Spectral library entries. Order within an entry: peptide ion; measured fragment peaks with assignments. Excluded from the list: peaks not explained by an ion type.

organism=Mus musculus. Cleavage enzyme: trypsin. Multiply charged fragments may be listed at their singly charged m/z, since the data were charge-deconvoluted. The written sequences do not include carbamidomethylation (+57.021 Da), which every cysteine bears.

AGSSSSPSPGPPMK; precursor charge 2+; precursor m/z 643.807
129.066 = 12 b2
129.102 = 44 y1-H2O
130.086 = 6 y1-NH3
147.113 = 19 y1
198.087 = 10 b3-H2O
216.098 = 11 b3
285.120 = 14 b4-H2O
472.260 = 21 y4
713.361 = 11 y7
810.417 = 100 y8
897.449 = 35 y9
984.480 = 30 y10
1071.517 = 17 y11
Chance of being right: 0.99